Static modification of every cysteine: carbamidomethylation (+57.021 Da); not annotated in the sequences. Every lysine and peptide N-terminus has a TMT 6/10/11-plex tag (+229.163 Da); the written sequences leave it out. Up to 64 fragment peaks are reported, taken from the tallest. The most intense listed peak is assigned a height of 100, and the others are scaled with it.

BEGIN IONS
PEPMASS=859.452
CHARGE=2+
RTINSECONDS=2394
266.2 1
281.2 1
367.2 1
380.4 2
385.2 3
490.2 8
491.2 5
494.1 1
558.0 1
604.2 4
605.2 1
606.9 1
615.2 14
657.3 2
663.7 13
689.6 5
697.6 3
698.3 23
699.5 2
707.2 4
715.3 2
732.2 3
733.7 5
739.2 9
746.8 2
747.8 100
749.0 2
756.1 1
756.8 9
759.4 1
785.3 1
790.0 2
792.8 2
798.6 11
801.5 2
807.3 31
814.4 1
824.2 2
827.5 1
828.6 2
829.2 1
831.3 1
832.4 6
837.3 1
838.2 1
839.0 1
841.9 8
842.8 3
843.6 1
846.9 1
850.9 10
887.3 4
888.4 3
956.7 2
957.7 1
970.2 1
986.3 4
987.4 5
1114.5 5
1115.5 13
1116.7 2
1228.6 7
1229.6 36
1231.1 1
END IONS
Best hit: WLQTEVQNPSVTS (85%)
Mods: only the fixed ones
Molecular formula: C73[13C]4H121N18[15N]O25
Bonds covered: 4 of 12
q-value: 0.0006
Protein's organism: Mus musculus
Observed mass: 1716.889 Da
Termini: one end was not made by the enzyme
Identified fragments:
490.2,y5
604.2,y6
605.2,y6 13C
732.2,y7
887.3,b5
986.3,b6
1114.5,b7
1228.6,b8

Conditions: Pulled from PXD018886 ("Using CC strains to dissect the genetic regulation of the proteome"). Origin (species): Mus musculus. Protease used: trypsin. Fragmentation by CID; spectra measured on Orbitrap Fusion Lumos. Expect fragment mass errors of up to 0.5 m/z.